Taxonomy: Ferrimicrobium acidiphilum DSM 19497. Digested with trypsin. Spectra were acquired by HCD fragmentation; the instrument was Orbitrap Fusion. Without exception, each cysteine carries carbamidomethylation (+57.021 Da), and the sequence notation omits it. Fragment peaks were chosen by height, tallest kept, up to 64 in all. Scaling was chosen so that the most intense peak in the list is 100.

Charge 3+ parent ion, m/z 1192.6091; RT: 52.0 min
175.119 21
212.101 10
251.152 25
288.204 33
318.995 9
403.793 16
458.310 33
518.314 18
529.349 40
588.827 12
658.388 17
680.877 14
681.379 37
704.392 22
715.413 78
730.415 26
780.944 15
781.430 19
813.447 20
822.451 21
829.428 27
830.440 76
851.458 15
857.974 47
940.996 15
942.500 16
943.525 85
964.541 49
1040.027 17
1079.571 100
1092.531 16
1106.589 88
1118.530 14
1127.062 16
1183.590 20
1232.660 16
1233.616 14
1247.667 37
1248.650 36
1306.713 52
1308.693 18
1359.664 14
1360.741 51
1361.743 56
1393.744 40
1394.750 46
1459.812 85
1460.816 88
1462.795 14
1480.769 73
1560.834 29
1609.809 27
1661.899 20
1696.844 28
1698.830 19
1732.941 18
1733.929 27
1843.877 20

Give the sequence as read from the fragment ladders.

For the precursor at m/z 1192.6091 in charge state 3+, the neutral mass is 3574.805 Da.

y series | from C-terminus | start H2O + H+ (19.018):
y1 175.119: +156.101 = R
y2 288.204: +113.085 = L/I
y4 458.310: +170.106 = a gap that could be A + V, or G + L/I
y5 529.349: +71.039 = A
y6 658.388: +129.039 = E
y7 715.413: +57.025 = G
y8 830.440: +115.027 = D
y9 943.525: +113.085 = L/I
y10 1106.589: +163.064 = Y
y12 1306.713: +200.124 = a gap that could be L/I + S, or T + V
y13 1393.744: +87.031 = S
y14 1480.769: +87.025 = S
y15 1609.809: +129.040 = E
y16 1696.844: +87.035 = S
y17 1843.877: +147.033 = M(+15.99)
Delta mass, final y ion to intact peptide (MH+): 1731.94 = a stretch that the mass alone does not identify

From the N-terminus, the b series, with one proton (1.007) as its origin:
b2 251.152: +250.145 = a gap that could be H + L/I
b ion 518.314: +267.162 = a stretch that the mass alone does not identify
b ion 704.392: +186.078 = W
b ion 851.458: +147.066 = F
b ion 964.541: +113.083 = L/I
b ion 1079.571: +115.030 = D
b ion 1247.667: +168.096 = a gap that could be A + P
b ion 1360.741: +113.074 = L/I
b ion 1459.812: +99.071 = V
b ion 1661.899: +202.087 = a gap that could be A + M, or T + T
b ion 1732.941: +71.042 = A

From these steps alone: (250.145 Da)(267.162 Da)WFLD(168.096 Da)LV(202.087 Da)AM[+15.9949]SESS(200.124 Da)YLDGEA(170.106 Da)LR. Any L could be I.

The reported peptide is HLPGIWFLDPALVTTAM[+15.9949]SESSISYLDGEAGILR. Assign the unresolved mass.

250.145 Da is HL, whose residues add up to 250.143.
267.162 Da is PGI, whose residues add up to 267.158.
168.096 Da is PA, whose residues add up to 168.090.
202.087 Da is TT, whose residues add up to 202.095.
200.124 Da is IS, whose residues add up to 200.116.
170.106 Da is GI, whose residues add up to 170.106.
The peptide's calculated mass is 3574.802 Da.

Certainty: almost certain
Annotation: 175.119 -> y1 | 251.152 -> b2 | 288.204 -> y2 | 458.310 -> y4 | 518.314 -> b5 | 529.349 -> y5 | 658.388 -> y6 | 680.877 -> b12++ | 704.392 -> b6 | 715.413 -> y7 | 730.415 -> b13++ | 780.944 -> b14++ | 822.451 -> b15-H2O++ | 830.440 -> y8 | 851.458 -> b7 | 857.974 -> b16-H2O++ | 943.525 -> y9 | 964.541 -> b8 | 1079.571 -> b9 | 1106.589 -> y10 | 1247.667 -> b11 | 1306.713 -> y12 | 1360.741 -> b12 | 1361.743 -> b12 M+1 | 1393.744 -> y13 | 1394.750 -> y13 M+1 | 1459.812 -> b13 | 1460.816 -> b13 M+1 | 1480.769 -> y14 | 1609.809 -> y15 | 1661.899 -> b15 | 1696.844 -> y16 | 1732.941 -> b16 | 1843.877 -> y17